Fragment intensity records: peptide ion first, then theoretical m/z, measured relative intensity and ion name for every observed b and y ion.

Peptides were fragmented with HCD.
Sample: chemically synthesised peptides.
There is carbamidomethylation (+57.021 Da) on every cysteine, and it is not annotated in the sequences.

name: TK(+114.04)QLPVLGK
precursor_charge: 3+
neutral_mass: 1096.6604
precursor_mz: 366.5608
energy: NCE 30
mz: [513.340, 317.218, 472.251, 147.113, 204.134, 416.287, 585.336, 344.193, 257.173, 236.629, 293.171, 754.482, 341.698]
int: [100, 99, 85, 75, 75, 38, 34, 32, 28, 3, 3, 3, 2]
label: ["y_5", "y_3", "b_3", "y_1", "y_2", "y_4", "b_4", "b_2", "y_5^2", "b_3^2", "b_4^2", "y_7", "b_5^2"]

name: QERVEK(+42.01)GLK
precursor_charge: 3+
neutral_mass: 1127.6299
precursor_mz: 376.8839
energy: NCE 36
mz: [642.321, 147.113, 317.218, 487.324, 260.197, 616.366, 436.272, 500.793, 513.278, 491.769, 244.166, 435.227, 715.435, 869.448, 321.664, 258.108, 414.210]
int: [100, 95, 60, 30, 22, 7, 5, 5, 5, 4, 3, 3, 3, 3, 2, 1, 1]
label: ["b_5", "y_1", "y_3", "y_4", "y_2", "y_5", "y_7^2", "y_8^2", "b_4", "b_8^2", "y_4^2", "b_7^2", "y_6", "b_7", "b_5^2", "b_2", "b_3"]

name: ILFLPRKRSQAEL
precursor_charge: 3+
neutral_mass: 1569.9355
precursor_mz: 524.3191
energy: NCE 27
mz: [672.891, 729.433, 227.175, 720.428, 599.357, 542.815, 132.102]
int: [100, 35, 12, 7, 5, 4, 2]
label: ["y_11^2", "y_12^2", "b_2", "b_12^2", "y_10^2", "y_9^2", "y_1"]

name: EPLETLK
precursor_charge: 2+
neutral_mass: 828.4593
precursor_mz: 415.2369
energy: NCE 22
mz: [490.287, 361.245, 603.371, 147.113, 260.197, 302.189, 683.361, 350.716, 570.277]
int: [100, 81, 64, 60, 28, 22, 20, 14, 3]
label: ["y_4", "y_3", "y_5", "y_1", "y_2", "y_5^2", "b_6", "y_6^2", "b_5"]

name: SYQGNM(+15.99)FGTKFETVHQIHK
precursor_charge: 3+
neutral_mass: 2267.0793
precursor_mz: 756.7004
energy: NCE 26
mz: [945.470, 1009.499, 251.103, 916.959, 786.420, 712.886, 662.373, 284.172, 379.161, 859.938, 147.113, 1061.494, 862.489, 991.532, 992.965, 397.256, 431.748, 525.314, 569.804, 684.375, 1138.600, 331.690, 436.183, 550.226, 633.851, 697.261, 1266.695]
int: [100, 49, 23, 15, 14, 13, 11, 10, 10, 9, 8, 7, 6, 6, 6, 4, 4, 4, 4, 4, 4, 3, 3, 3, 3, 3, 3]
label: ["y_16^2", "y_17^2", "b_2", "y_15^2", "y_13^2", "y_12^2", "y_5", "y_2", "b_3", "y_14^2", "y_1", "b_18^2", "y_7", "y_8", "b_17^2", "y_3", "y_7^2", "y_4", "y_9^2", "y_11^2", "y_9", "y_5^2", "b_4", "b_5", "y_10^2", "b_6", "y_10"]

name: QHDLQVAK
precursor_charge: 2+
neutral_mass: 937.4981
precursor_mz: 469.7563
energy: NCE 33
mz: [147.113, 218.150, 673.388, 494.236, 405.727, 317.218, 558.361, 622.294, 445.277, 266.125, 810.447, 311.651, 721.363, 381.152]
int: [100, 73, 58, 42, 28, 26, 21, 13, 10, 9, 5, 4, 4, 3]
label: ["y_1", "y_2", "y_6", "b_4", "y_7^2", "y_3", "y_5", "b_5", "y_4", "b_2", "y_7", "b_5^2", "b_6", "b_3"]

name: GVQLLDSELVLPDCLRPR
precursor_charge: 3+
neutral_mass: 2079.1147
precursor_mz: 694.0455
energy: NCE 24
mz: [785.406, 841.948, 898.490, 285.156, 727.893, 962.520, 398.240, 157.097, 513.779, 511.324, 619.856, 563.313, 457.237, 684.377, 272.172, 904.982, 626.351, 953.509, 955.509, 175.119, 351.197, 701.388, 713.383, 913.467, 1167.662]
int: [100, 98, 81, 52, 33, 28, 24, 16, 14, 13, 12, 11, 10, 10, 7, 5, 3, 3, 3, 2, 2, 2, 2, 1, 1]
label: ["y_13^2", "y_14^2", "y_15^2", "b_3", "y_12^2", "y_16^2", "b_4", "b_2", "y_8^2", "b_5", "y_10^2", "y_9^2", "y_7^2", "y_11^2", "y_2", "b_16^2", "b_6", "b_17^2", "b_9", "y_1", "y_5^2", "y_5", "b_7", "y_7", "b_11"]

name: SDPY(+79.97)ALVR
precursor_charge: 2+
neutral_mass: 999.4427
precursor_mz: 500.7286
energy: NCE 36
mz: [399.699, 798.391, 701.338, 458.309, 175.119, 203.066, 274.187, 387.271]
int: [100, 30, 25, 17, 15, 6, 5, 4]
label: ["y_6^2", "y_6", "y_5", "y_4", "y_1", "b_2", "y_2", "y_3"]

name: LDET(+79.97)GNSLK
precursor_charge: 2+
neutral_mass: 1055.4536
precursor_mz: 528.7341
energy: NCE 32
mz: [229.118, 943.377, 518.293, 828.350, 147.113, 347.229, 699.307, 260.197, 461.272, 358.161, 472.192, 797.271, 596.196]
int: [100, 98, 73, 34, 31, 23, 21, 13, 9, 8, 4, 3, 2]
label: ["b_2", "y_8", "y_5", "y_7", "y_1", "y_3", "y_6", "y_2", "y_4", "b_3", "y_8^2", "b_7", "b_5"]

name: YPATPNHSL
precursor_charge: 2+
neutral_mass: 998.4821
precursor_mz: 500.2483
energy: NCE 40
mz: [110.071, 567.289, 356.193, 132.102, 668.336, 219.134, 261.123, 739.373, 470.236, 836.426, 418.717, 332.160, 644.304, 284.148, 433.208]
int: [100, 83, 64, 45, 36, 34, 32, 32, 22, 15, 13, 8, 8, 6, 6]
label: ["Imm-H", "y_5", "y_3", "y_1", "y_6", "y_2", "b_2", "y_7", "y_4", "y_8", "y_8^2", "b_3", "b_6", "y_5^2", "b_4"]

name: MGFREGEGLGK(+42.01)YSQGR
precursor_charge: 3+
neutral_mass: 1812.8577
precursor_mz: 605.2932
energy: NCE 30
mz: [610.294, 447.231, 837.421, 864.367, 841.916, 977.451, 780.400, 1034.472, 1204.578, 360.199, 807.345, 232.140, 390.704, 813.405, 305.651, 419.214, 432.687, 602.793, 1007.527, 175.119, 739.871, 820.380, 189.069, 492.239, 678.303]
int: [100, 57, 57, 39, 34, 18, 17, 13, 11, 10, 10, 8, 7, 7, 5, 4, 4, 4, 4, 3, 3, 3, 2, 2, 2]
label: ["y_5", "y_4", "y_7", "b_8", "y_15^2", "b_9", "y_6", "b_10", "b_11", "y_3", "b_7", "y_2", "y_6^2", "y_14^2", "y_5^2", "y_7^2", "b_8^2", "b_11^2", "y_9", "y_1", "y_13^2", "b_15^2", "b_2", "b_4", "b_6"]

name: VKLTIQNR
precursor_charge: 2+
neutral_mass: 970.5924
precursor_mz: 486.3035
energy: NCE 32
mz: [744.436, 631.352, 436.769, 228.171, 530.305, 175.119, 341.255, 417.220, 872.531, 289.162]
int: [100, 50, 21, 12, 12, 8, 7, 6, 4, 2]
label: ["y_6", "y_5", "y_7^2", "b_2", "y_4", "y_1", "b_3", "y_3", "y_7", "y_2"]

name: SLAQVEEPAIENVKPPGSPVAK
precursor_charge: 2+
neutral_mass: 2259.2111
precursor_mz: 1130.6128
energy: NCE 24
mz: [752.430, 1503.853, 757.373, 400.219, 499.287, 628.330, 880.525, 1222.679, 1380.701, 1508.796, 414.271, 1030.555, 1038.547, 1093.636, 1632.896, 1761.938]
int: [100, 43, 21, 14, 14, 14, 14, 14, 14, 14, 7, 7, 7, 7, 7, 7]
label: ["y_8", "y_15", "b_7", "b_4", "b_5", "b_6", "y_9", "y_12", "b_13", "b_14", "y_4", "y_20^2", "b_10", "y_11", "y_16", "y_17"]